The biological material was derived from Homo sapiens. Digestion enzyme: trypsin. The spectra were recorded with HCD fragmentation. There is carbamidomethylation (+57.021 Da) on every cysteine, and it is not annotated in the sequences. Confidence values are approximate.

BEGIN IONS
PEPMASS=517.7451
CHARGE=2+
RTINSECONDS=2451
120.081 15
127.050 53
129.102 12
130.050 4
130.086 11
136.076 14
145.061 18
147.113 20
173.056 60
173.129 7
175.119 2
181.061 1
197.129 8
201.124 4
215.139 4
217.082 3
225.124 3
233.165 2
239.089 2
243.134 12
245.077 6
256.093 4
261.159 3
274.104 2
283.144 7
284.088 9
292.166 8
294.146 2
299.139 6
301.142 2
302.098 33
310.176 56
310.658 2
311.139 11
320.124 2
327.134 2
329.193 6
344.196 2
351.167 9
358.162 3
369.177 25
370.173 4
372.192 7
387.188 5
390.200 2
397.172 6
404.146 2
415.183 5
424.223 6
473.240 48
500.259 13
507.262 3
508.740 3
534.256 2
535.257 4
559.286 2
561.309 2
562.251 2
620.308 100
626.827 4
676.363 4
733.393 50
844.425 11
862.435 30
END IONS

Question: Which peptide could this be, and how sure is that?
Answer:
  GDQ(deam)LFYYK (firm, 99%)

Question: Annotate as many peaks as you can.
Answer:
imm(F) 120.08
y1-H2O 129.10
y1-NH3 130.09
imm(Y) 136.08
a2 145.06
y1 147.11
b2 173.06
internal-Q(deam)L-CO 215.14
internal-DQ(deam)-CO 217.08
internal-LF-CO 233.17
internal-Q(deam)L 243.13
internal-DQ(deam) 245.08
internal-LF 261.16
a3 274.10
internal-FY-CO 283.14
b3-H2O 284.09
y2-H2O 292.17
internal-YY-CO 299.14
b3 302.10
y2 310.18
y4++ 310.66
internal-FY 311.14
internal-YY 327.13
internal-DQ(deam)L 358.16
a4 387.19
internal-Q(deam)LF 390.20
b4-H2O 397.17
b4 415.18
internal-LFY 424.22
y3 473.24
prec-H2O++ 508.74
a5 534.26
b5 562.25
y4 620.31
y5 733.39
y6 862.44

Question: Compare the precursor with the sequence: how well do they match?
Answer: Error 0.0 ppm vs. calculated m/z 517.7451.

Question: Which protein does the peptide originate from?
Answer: Rho GTPase-activating protein 22 (ARHGAP22, Q7Z5H3), residues 63 to 70.

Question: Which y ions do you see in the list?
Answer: y1, y2, y3, y4, y5 and y6.